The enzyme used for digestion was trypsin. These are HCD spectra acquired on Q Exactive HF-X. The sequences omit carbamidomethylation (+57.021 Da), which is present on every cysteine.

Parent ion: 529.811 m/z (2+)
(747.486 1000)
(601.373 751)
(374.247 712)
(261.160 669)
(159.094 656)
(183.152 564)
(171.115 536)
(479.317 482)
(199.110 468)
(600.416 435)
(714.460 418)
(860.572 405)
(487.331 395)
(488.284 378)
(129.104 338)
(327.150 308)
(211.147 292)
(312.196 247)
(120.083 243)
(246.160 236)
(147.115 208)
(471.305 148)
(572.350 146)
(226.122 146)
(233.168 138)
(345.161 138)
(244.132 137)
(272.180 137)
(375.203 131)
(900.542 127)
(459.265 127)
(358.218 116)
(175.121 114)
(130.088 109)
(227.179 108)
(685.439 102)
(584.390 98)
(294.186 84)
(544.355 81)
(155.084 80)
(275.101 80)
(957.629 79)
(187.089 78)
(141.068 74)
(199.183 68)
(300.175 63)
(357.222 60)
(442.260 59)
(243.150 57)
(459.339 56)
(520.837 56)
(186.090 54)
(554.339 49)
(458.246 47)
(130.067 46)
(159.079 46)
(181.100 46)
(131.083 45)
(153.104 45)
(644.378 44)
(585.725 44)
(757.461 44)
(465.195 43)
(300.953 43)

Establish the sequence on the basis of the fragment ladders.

The precursor sits at m/z 529.811 with charge 2+, so the neutral mass is 1057.607 Da.

The y series is read from the C-terminus and starts from water plus a proton (19.018):
y1 175.121: +156.103 = R
y2 246.160: +71.039 = A
y3 375.203: +129.043 = E
y4 488.284: +113.081 = L/I
y5 601.373: +113.089 = L/I
y6 714.460: +113.087 = L/I
y7 900.542: +186.082 = W
MH+ - last y ion: 158.07 = a gap (could be A + S, or G + T, in either order)

b series from the N-terminal end, starting value H+ (1.007):
b2 159.079: +158.072 = a gap (could be A + S, or G + T, in either order)
b3 345.161: +186.082 = W
b4 458.246: +113.085 = L/I

That gives [gap 158.072]WLLLEAR; these steps do not settle the rest. Leu and Ile weigh the same, so both are written L.

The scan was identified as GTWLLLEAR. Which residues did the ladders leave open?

158.072 Da is GT, whose residues add up to 158.069.
Calculated mass 1057.592 Da; observed 1057.607 Da.

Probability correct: 0.99
Peak annotations: y1 = 175.121; y2 = 246.160; y3 = 375.203; y4 = 488.284; y5 = 601.373; y6 = 714.460; y7 = 900.542; b2 = 159.079; b3 = 345.161; b4 = 458.246; y7-NH3++ = 442.260; b2-H2O = 141.068; b3-H2O = 327.150; a2 = 131.083; W immonium = 159.094
Probable co-eluting peptide: TPIFLIINK, 2+, precursor 529.84. Ions: y1 = 147.115; b2 = 199.110; y2 = 261.160; b3 = 312.196; y3 = 374.247; b4 = 459.265; y4 = 487.331; b5 = 572.350; y5 = 600.416; b6 = 685.439; y6 = 747.486; y7 = 860.572; y8 = 957.629